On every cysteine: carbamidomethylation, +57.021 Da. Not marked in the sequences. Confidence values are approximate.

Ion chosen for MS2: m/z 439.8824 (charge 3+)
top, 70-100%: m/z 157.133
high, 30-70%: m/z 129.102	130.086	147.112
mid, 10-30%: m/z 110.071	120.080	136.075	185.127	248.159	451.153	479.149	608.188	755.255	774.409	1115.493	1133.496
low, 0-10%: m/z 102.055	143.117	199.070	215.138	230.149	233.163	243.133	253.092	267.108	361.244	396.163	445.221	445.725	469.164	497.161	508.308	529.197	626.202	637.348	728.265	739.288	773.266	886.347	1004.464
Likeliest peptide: ALEDDHEFLTK
Conf.: 0.99
Formula: C58H88N14O21
Theoretical neutral mass: 1316.6248 Da
Intensity explained: 78%
Backbone bonds with an ion: 9 of 10
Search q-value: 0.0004
Precursor neutral mass: 1316.625 Da
Order not fixed by the main ion series: A1-L2
What each peak is:
y1 +K	147.11
y2 +T	248.16
y3 +L	361.24
y4 +F	508.31
y5 +E	637.35
y6 +H	774.41
y7++ +D	445.22
y8 +D	1004.46
y9 +E	1133.50
b2 +AL	185.13
y1-H2O	129.10
y1-NH3	130.09
y2-H2O	230.15
y9-H2O	1115.49
a2	157.13
int. LT	215.14
int. LE	243.13
int. DH	253.09
int. HE	267.11
int. EDDH	497.16
int. DHEF	529.20
imm(E)	102.06
imm(H)	110.07
imm(F)	120.08

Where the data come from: The peptides result from digestion with trypsin. What were the spectra measured on? Q Exactive. Processing: isotope clusters collapsed and converted to charge 1; other peaks left as measured.